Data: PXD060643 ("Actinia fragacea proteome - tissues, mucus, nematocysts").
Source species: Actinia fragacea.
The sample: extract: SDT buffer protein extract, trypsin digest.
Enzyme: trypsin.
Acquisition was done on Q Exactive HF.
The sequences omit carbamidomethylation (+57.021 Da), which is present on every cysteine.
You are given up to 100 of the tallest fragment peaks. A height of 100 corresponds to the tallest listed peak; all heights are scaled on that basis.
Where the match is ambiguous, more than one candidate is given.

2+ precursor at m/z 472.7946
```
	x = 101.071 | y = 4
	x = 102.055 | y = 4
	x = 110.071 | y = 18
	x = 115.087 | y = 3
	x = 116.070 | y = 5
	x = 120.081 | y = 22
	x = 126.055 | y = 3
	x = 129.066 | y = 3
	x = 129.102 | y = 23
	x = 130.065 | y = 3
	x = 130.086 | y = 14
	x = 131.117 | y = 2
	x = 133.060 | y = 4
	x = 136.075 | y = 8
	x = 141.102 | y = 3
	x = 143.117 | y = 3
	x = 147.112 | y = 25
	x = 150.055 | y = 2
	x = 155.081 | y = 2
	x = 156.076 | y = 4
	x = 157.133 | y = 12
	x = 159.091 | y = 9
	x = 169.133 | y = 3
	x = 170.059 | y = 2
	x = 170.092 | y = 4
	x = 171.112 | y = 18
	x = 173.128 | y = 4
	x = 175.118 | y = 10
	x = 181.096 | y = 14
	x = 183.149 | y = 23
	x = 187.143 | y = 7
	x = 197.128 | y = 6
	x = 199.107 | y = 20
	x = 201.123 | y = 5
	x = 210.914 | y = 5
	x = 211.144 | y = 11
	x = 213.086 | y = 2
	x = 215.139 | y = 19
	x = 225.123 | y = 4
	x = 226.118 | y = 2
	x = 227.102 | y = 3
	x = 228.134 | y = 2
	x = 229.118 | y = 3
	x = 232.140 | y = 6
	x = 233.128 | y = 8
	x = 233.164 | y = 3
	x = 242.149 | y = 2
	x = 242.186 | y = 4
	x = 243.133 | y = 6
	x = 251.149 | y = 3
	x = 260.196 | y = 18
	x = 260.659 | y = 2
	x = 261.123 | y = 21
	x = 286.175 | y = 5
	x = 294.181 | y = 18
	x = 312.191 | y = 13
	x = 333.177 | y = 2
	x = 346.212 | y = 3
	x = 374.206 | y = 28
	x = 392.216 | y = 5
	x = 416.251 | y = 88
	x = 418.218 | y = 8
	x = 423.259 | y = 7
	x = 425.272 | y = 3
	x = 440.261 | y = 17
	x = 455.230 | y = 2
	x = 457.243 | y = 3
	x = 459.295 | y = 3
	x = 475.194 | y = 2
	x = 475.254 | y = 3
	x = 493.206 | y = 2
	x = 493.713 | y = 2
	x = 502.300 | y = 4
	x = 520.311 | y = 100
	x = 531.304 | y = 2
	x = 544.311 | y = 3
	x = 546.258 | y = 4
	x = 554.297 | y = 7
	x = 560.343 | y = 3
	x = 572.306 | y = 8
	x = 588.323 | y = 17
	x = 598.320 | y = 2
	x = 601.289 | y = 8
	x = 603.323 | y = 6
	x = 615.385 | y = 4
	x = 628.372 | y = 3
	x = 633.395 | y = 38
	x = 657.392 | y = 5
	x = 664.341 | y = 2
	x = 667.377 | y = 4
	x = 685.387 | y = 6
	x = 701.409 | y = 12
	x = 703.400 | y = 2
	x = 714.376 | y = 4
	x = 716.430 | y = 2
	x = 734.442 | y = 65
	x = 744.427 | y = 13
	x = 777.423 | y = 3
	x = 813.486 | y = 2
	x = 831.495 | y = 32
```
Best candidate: LPTLPYLK
Reliability: secure
Mods: none; Elemental formula: C47H77N9O11; Mass error: +0.4 ppm; Intensity explained: 68%; Cleavages seen: 7 of 7; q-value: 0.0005; Neutral mass: 943.575 Da; Order not fixed by the main ion series: none
Ion assignments: y1-H2O = 129.102 | y1-NH3 = 130.086 | Imm-Y = 136.075 | y1 = 147.112 | internal PT-CO = 171.112 | internal PT-H2O = 181.096 | a2 = 183.149 | internal TL-CO = 187.143 | internal TL-H2O = 197.128 | internal PT = 199.107 | b2 = 211.144 | internal TL = 215.139 | internal PY-CO = 233.128 | y2-H2O = 242.186 | y2 = 260.196 | y4 2+ = 260.659 | internal PY = 261.123 | b3-H2O = 294.181 | b3 = 312.191 | internal LPY = 374.206 | y7 2+ = 416.251 | y3 = 423.259 | b4 = 425.272 | internal TLPY = 475.254 | y4-H2O = 502.300 | y4 = 520.311 | internal PTLPY = 572.306 | y5 = 633.395 | a6 = 657.392 | b6-H2O = 667.377 | b6 = 685.387 | y6-H2O = 716.430 | y6 = 734.442 | y7-H2O = 813.486 | y7 = 831.495